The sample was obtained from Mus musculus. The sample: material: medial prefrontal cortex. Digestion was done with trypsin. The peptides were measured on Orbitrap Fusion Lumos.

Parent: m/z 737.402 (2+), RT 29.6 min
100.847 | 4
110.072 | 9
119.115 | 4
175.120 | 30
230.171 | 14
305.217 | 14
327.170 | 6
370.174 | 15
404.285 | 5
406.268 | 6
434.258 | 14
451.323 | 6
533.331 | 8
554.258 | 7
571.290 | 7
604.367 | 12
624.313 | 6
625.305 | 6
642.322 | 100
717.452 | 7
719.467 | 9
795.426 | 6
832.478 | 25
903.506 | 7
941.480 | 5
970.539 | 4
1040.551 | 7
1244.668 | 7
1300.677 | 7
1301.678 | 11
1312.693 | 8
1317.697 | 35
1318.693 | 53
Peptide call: (+304.21)-EVALDAPSPDR
Match probability: 99%
Modifications: a TMTpro tag on the N-terminus
Intensity explained: 59%
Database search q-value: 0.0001
Residues the ladder does not order: P7-D10
Explained peaks: 642.322 -> y6 | 175.120 -> y1 | 832.478 -> b5 | 370.174 -> y3-NH3 | 434.258 -> b1 | 305.217 -> whole tag | 604.367 -> b3 | 533.331 -> b2 | 717.452 -> b4 | 571.290 -> y5 | 1040.551 -> y10 | 554.258 -> y5-NH3 | 903.506 -> b6 | 625.305 -> y6-NH3 | 406.268 -> a1 | 624.313 -> y6-H2O | 941.480 -> y9